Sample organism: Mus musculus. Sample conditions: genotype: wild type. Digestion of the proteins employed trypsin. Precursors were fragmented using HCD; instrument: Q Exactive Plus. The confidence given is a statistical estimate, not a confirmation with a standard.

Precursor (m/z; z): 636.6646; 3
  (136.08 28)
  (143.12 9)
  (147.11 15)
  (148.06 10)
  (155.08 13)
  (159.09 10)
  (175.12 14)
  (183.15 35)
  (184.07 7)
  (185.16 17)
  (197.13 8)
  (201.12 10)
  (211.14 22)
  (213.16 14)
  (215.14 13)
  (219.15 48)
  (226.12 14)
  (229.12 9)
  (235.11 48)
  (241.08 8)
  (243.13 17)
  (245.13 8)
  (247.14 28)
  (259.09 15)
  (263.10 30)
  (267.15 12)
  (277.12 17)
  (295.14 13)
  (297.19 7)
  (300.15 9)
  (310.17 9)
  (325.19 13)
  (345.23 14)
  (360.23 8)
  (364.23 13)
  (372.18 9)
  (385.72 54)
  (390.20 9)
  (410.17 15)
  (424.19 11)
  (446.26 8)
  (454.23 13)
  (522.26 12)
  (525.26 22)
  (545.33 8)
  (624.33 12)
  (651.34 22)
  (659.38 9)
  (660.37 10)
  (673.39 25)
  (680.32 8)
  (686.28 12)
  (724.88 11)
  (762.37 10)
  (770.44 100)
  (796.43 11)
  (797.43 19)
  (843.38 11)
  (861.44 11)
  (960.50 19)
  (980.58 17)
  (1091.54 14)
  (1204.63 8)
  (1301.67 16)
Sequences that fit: {"DFFFELEPLPGAVEAVK": 0.99}
Mods: none
Precursor error: +0.2 ppm
Explained intensity: 40%
Bond coverage: 9 of 16
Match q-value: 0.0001
From protein: 5'(3')-deoxyribonucleotidase, mitochondrial (Nt5m, Q8VCE6)
Protein positions: 92-108
Organism: Mus musculus
Peak identities:
770.44: y8
385.72: y8++
235.11: a2
263.10: b2
673.39: y7
525.26: int. PGAVEA
980.58: y10
147.11: y1
410.17: b3
226.12: int. PGA
325.19: int. PGAV
454.23: int. PGAVE
686.28: b5
424.19: int. FFE
372.18: int. ELE
390.20: int. FEL
300.15: int. AVE
545.33: y5
446.26: y4